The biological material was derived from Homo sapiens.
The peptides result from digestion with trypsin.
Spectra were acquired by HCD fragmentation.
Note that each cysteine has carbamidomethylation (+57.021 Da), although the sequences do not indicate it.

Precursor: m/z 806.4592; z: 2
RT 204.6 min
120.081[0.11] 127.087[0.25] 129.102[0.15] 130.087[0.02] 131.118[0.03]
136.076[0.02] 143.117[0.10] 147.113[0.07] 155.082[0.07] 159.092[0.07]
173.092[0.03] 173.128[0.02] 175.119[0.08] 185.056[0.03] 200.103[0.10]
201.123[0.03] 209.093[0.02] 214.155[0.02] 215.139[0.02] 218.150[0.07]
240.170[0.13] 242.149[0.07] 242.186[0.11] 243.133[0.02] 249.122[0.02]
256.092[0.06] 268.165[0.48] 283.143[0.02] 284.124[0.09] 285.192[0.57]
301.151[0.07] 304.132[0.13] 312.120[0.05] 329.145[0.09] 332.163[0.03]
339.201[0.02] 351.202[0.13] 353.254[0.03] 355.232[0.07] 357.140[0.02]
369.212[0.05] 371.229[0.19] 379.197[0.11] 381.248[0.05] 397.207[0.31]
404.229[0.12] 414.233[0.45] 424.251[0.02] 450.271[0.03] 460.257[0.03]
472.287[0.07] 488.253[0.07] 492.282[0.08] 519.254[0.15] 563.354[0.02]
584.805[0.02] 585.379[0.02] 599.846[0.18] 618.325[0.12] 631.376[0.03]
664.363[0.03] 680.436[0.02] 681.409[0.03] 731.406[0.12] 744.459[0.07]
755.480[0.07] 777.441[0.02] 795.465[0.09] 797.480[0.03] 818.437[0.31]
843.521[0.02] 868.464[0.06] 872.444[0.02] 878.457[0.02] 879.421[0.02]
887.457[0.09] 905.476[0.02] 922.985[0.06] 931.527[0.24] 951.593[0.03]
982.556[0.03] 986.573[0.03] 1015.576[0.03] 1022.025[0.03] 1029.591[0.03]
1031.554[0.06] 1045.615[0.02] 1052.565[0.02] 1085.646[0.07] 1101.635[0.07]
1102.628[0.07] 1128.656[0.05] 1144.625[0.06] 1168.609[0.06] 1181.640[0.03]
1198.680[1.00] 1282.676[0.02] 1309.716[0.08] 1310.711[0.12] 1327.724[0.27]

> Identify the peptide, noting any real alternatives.
* [Carbamyl]-LKEPGLLSLVDWAK [98%]

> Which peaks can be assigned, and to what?
127.087	int PG-28
129.102	a1
130.087	y1-17
147.113	y1
155.082	int PG
159.092	imm(W)
201.123	y2-17
218.150	y2
268.165	b2-17
284.124	int EPG
285.192	b2
371.229	int GLLS
381.248	int PGLL
397.207	b3-17
404.229	y3
414.233	b3
519.254	y4
599.846	y11^2+
618.325	y5
664.363	y12^2+
731.406	y6
777.441	b7-17
818.437	y7
931.527	y8
1101.635	y10
1102.628	y10 isotope
1181.640	y11-17
1198.680	y11
1309.716	y12-18
1310.711	y12-17
1327.724	y12

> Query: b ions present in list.
b2 and b3.

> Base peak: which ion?
m/z 1198.680 is identified as y11, representing the last 11 residues (PGLLSLVDWAK), charge 1+.